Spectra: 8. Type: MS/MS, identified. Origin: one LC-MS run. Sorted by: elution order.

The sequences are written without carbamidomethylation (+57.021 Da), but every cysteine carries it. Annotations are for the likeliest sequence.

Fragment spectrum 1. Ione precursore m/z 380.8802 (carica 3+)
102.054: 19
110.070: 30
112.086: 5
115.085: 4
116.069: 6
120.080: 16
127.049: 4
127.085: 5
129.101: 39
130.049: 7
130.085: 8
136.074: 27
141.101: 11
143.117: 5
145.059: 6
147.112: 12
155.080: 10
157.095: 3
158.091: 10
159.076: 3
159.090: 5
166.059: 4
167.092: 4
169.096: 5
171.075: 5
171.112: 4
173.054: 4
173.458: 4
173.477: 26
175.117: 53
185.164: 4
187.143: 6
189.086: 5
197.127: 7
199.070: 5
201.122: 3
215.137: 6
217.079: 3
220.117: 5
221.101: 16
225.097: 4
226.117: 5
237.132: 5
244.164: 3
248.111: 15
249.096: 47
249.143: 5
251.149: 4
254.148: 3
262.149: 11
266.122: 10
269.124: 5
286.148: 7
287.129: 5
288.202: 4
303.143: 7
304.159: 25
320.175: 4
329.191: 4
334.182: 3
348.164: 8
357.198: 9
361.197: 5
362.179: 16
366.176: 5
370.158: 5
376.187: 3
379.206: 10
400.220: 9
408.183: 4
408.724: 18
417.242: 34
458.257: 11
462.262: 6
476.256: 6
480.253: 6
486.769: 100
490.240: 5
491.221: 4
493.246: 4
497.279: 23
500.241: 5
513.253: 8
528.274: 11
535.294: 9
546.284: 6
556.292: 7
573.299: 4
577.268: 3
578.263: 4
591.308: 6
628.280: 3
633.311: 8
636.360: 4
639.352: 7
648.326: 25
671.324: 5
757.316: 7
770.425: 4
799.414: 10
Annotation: y(1) at 175.12, y(5) at 497.28, y(5)++ at 249.14, y(7)++ at 408.72, y(8)++ at 458.26, y(9)++ at 486.77, y(10)++ at 535.29, y(10)+++ at 357.20, b(2) at 169.10, b(3) at 226.12, y(1)-NH3 at 158.09, y(3)-NH3 at 286.15, y(5)-NH3 at 480.25, y(7)-NH3 at 799.41, a(2) at 141.10, int. PGV at 254.15, int. GVYR at 476.26, imm(R-NH3) at 112.09, imm(Y) at 136.07
Best hit: APGVYRPPGAR
Conf.: high, 99%
Precursor mass error: -1.1 ppm; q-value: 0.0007
Probably co-isolated: QHLESELER/3 at m/z 380.86, with b(2) at 266.12, y(2) at 304.16, b(3) at 379.21, y(3) at 417.24, y(4) at 546.28, y(5) at 633.31

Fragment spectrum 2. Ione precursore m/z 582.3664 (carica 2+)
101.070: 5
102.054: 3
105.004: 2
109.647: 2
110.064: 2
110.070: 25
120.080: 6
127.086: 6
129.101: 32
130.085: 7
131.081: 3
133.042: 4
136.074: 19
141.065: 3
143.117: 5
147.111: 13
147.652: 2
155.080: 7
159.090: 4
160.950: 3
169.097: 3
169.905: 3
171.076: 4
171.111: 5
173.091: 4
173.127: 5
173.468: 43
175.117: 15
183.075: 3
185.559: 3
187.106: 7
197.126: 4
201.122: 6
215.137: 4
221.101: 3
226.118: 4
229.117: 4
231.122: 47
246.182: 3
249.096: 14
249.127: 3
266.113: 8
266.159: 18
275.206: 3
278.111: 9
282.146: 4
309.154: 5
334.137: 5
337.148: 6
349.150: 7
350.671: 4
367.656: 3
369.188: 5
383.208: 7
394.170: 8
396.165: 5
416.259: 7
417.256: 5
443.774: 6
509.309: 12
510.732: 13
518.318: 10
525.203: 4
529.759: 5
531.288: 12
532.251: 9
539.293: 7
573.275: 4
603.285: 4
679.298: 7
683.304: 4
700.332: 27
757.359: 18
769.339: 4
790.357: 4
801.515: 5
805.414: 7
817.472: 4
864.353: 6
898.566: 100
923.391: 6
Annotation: y(1) at 175.12, y(7) at 801.52, y(8) at 898.57, y(9)++ at 518.32, b(2) at 266.16, y(9)-H2O++ at 509.31, imm(H) at 110.07
Best hit: KHPSVITIIR
Conf.: fairly high, 90%
Precursor mass error: -0.3 ppm; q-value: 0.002

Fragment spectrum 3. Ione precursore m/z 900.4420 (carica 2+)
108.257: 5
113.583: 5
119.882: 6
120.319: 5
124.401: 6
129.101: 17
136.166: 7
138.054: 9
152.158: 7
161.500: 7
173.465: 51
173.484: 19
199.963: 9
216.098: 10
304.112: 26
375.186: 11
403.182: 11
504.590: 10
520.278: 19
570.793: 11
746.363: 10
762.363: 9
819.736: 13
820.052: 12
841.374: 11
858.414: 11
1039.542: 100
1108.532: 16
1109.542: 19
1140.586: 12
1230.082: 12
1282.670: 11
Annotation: y(10) at 1039.54, y(10)++ at 520.28, y(12) at 1282.67, b(3) at 304.11, b(4) at 403.18, a(4) at 375.19
Best hit: TSDVDDKPPVAVTGQDR
Conf.: fairly high, 90%
Precursor mass error: -0.2 ppm; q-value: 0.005; Protein match: Kunitz-type protease inhibitor 1 (H4Q32_010676, A0ABQ8LUV4)

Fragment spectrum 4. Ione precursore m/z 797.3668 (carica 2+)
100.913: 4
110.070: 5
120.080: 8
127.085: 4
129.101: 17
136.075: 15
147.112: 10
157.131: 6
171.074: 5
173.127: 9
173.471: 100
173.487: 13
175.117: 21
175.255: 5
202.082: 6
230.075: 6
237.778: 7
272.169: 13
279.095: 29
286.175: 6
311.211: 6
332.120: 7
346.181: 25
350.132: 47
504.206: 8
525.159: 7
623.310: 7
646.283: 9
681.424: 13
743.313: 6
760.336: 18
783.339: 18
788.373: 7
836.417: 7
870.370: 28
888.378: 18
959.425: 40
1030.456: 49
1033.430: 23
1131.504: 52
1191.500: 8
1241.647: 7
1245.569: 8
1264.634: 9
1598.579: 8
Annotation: y(1) at 175.12, y(3) at 346.18, y(6) at 646.28, y(8) at 888.38, y(9) at 959.43, y(10) at 1030.46, y(11) at 1131.50, b(2) at 279.10, b(3) at 350.13, y(8)-H2O at 870.37, b(3)-H2O at 332.12, int. ND-CO at 202.08, int. ND at 230.08, int. ALT at 286.18, imm(Y) at 136.08
Best hit: YDALTAAQNANDGNR
Conf.: high, 99%
Precursor mass error: +0.7 ppm; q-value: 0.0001; Protein match: III-FBPL (ROHU_009173, A0A498M400)

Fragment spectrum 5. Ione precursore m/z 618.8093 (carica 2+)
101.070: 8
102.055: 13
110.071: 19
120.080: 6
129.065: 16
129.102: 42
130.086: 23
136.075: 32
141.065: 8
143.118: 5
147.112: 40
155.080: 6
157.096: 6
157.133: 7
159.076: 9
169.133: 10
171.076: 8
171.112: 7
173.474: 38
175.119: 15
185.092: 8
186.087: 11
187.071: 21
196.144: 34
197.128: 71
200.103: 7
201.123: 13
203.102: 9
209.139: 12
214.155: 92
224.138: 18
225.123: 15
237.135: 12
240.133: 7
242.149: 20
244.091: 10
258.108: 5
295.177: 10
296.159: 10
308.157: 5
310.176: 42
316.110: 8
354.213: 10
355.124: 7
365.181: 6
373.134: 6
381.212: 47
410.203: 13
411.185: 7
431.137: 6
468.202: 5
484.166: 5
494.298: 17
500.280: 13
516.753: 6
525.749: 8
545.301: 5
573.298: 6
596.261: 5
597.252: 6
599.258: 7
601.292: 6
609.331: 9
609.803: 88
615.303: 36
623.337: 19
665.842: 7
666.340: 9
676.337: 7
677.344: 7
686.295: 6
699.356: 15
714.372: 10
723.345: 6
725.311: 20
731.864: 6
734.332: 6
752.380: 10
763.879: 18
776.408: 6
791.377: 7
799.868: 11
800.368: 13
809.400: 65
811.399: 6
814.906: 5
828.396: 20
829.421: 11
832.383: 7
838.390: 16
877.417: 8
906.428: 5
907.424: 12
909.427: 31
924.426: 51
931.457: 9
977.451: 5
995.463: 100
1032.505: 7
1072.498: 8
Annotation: y(1) at 147.11, y(2) at 310.18, y(3) at 381.21, y(4) at 494.30, y(5) at 623.34, y(6) at 752.38, y(7) at 809.40, y(8) at 924.43, y(9) at 995.46, b(2) at 242.15, y(1)-H2O at 129.10, y(1)-NH3 at 130.09, y(9)-H2O at 977.45, b(2)-H2O at 224.14, b(2)-NH3 at 225.12, b(3)-H2O at 295.18, b(3)-NH3 at 296.16, b(4)-H2O at 410.20, b(4)-NH3 at 411.19, b(6)-H2O at 596.26, b(6)-NH3 at 597.25, b(7)-H2O at 725.31, b(8)-H2O at 838.39, b(9)-H2O at 909.43, b(10)-H2O at 1072.50, a(1) at 101.07, a(2) at 214.16, prec-H2O++ at 609.80, int. AD-CO at 159.08, int. AD at 187.07, int. ADG at 244.09, int. ADGE at 373.13, int. DGEE at 431.14, imm(E) at 102.06, imm(Y) at 136.08
Best hit: QIADGEEIAYK
Conf.: high, 99%
Precursor mass error: +0.5 ppm; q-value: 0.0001

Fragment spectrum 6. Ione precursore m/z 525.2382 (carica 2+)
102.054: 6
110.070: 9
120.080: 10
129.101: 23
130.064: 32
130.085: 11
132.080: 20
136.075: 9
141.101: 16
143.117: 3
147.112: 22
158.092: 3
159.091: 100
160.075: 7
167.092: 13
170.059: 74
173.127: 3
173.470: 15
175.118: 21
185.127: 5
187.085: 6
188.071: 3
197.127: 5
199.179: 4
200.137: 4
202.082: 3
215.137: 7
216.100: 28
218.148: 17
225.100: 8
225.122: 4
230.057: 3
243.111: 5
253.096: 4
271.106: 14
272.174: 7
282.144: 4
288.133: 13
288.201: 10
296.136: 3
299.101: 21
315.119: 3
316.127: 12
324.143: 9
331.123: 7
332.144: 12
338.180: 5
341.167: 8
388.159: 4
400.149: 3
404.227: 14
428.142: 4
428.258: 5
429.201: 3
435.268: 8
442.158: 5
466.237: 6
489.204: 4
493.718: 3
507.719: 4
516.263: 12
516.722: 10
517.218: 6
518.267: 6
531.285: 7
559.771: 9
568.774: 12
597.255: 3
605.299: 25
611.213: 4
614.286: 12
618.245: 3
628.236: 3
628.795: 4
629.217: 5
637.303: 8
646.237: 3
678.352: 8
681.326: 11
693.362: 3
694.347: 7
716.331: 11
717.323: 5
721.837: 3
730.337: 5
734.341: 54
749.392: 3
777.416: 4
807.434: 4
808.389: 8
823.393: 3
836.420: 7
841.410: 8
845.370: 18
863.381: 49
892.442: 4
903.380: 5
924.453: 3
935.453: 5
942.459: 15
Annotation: y(1) at 147.11, y(2) at 218.15, y(3) at 404.23, y(4) at 518.27, y(5) at 605.30, y(6) at 734.34, y(7) at 863.38, b(2) at 316.13, b(5) at 646.24, y(1)-H2O at 129.10, y(1)-NH3 at 130.09, y(2)-H2O at 200.14, y(6)-H2O at 716.33, y(7)-H2O at 845.37, b(5)-H2O at 628.24, b(5)-NH3 at 629.22, a(2) at 288.13, a(5) at 618.25, prec-NH3++ at 516.72, int. ESN at 331.12, int. SNW at 388.16, imm(E) at 102.05, imm(W) at 159.09
Best hit: WEESNWAK
Conf.: high, 99%
Precursor mass error: +0.4 ppm; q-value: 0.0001; Protein match: 60S ribosomal protein L14 (H4Q32_006264, A0ABQ8LQK5)

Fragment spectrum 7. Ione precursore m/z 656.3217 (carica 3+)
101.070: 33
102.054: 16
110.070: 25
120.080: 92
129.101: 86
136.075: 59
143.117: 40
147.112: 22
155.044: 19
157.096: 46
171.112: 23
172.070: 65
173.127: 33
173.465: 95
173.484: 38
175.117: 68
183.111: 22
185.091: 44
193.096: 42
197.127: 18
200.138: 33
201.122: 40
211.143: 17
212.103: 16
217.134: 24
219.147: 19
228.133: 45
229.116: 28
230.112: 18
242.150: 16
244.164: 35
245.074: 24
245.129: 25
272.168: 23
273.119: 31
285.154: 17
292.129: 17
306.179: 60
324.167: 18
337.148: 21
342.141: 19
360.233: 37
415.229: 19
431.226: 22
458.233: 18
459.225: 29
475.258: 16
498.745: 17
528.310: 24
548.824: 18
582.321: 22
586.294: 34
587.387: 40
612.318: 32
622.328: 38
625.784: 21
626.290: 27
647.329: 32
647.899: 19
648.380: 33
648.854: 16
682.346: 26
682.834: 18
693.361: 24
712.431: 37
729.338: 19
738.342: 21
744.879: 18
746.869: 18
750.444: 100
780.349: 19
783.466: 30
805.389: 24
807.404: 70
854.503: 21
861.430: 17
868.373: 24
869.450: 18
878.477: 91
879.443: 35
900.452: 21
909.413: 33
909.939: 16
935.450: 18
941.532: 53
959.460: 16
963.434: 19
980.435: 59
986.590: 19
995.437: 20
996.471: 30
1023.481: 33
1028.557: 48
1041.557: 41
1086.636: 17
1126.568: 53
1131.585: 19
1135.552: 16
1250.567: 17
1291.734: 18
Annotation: y(1) at 175.12, y(3) at 360.23, y(4) at 475.26, y(5) at 622.33, y(6) at 693.36, y(7) at 807.40, y(10) at 1135.55, y(11) at 1250.57, y(11)++ at 625.78, b(2) at 230.11, b(2)-H2O at 212.10, b(4)-H2O at 458.23, b(4)-NH3 at 459.23, b(5)-H2O at 586.29, a(1) at 101.07, imm(E) at 102.05, imm(F) at 120.08, y(11)++ iso1 at 626.29
Best hit: QTFVQIDEQANAFDGKR
Conf.: fairly high, 90%
Precursor mass error: -5.7 ppm; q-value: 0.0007

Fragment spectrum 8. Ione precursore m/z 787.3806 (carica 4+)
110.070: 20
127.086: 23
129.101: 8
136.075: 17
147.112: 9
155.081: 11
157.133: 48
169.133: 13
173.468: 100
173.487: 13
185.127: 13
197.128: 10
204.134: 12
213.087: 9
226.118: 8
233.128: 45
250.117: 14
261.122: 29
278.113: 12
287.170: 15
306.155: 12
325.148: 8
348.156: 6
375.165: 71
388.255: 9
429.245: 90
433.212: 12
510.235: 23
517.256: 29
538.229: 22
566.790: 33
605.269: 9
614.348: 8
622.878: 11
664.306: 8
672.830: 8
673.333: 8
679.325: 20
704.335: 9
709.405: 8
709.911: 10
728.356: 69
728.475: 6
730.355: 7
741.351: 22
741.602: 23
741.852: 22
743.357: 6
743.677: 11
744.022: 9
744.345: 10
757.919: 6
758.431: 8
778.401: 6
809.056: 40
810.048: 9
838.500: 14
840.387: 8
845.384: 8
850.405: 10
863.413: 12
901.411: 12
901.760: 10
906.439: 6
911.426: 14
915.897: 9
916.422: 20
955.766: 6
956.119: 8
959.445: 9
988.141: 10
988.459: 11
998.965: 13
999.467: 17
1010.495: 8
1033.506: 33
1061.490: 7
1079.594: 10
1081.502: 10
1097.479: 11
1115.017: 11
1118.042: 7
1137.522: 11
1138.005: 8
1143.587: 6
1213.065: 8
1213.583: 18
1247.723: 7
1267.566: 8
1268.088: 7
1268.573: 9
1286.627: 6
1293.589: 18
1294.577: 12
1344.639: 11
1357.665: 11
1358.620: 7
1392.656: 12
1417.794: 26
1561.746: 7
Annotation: y(1) at 147.11, y(2) at 204.13, y(4) at 429.25, y(7) at 728.36, y(8)++ at 433.21, y(10) at 1033.51, y(10)++ at 517.26, y(11)++ at 566.79, y(13) at 1344.64, y(13)++ at 672.83, y(21)++ at 1115.02, y(21)+++ at 743.68, y(23)++ at 1213.07, y(23)+++ at 809.06, y(24)+++ at 863.41, y(25)+++ at 901.41, y(26)+++ at 955.77, y(27)+++ at 988.14, y(27)++++ at 741.35, b(2) at 185.13, y(1)-H2O at 129.10, y(13)-NH3++ at 664.31, b(6)-H2O at 704.34, b(18)-H2O++ at 998.97, b(18)-NH3++ at 999.47, b(24)-NH3++ at 1293.59, a(2) at 157.13, int. PAH at 306.16, int. PYN at 375.17, int. PYNY at 538.23, int. PAHPSD at 605.27, imm(H) at 110.07, imm(Y) at 136.08, y(13)++ iso1 at 673.33, y(27)++++ iso1 at 741.60, y(27)++++ iso2 at 741.85
Best hit: AIPYNYPVPVRDDGNMPDVPAHPSDPQGK
Conf.: high, 99%
Precursor mass error: +0.2 ppm; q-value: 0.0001

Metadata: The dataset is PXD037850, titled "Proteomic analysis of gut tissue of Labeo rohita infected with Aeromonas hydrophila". The sample is from Labeo rohita. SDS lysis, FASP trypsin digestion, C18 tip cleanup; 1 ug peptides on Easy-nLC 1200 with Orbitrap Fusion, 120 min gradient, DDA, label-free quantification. The sample: material: intestine tissue; treatment: vehicle (PBS injection); time: 48 hours post infection. The proteins had been digested by trypsin. Setup: Orbitrap Fusion, HCD.